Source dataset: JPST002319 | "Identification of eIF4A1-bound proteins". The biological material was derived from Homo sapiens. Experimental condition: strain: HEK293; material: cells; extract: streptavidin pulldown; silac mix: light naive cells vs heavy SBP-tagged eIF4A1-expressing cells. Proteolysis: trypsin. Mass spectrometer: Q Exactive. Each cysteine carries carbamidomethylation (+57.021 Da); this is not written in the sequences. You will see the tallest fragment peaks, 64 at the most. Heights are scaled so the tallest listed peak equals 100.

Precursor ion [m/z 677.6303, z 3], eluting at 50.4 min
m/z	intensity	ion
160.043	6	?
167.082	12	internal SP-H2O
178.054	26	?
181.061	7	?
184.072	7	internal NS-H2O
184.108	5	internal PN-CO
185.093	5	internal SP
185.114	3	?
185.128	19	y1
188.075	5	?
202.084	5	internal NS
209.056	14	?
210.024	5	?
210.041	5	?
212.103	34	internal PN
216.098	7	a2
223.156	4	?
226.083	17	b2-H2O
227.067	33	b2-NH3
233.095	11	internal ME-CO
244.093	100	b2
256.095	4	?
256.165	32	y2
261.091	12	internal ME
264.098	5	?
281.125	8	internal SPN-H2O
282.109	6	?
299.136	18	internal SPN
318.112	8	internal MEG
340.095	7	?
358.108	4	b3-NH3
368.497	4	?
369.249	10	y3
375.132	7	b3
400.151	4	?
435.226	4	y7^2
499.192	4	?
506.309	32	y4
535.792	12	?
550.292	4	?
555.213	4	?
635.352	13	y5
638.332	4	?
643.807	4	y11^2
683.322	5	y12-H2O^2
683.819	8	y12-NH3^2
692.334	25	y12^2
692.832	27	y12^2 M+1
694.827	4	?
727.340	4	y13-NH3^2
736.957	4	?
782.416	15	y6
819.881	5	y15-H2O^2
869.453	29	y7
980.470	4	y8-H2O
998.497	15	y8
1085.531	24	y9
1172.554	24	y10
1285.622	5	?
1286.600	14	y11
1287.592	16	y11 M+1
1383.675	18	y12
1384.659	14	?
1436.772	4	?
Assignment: DQMEGSPNSSESFEHIAR[Label:13C(6)15N(4)] - 99%
Precursor error: +0.8 ppm
Bonds covered: 14 of 17
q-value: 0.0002
Protein match: Protein PRRC2C (PRRC2C, Q9Y520)
Observed mass: 2029.869 Da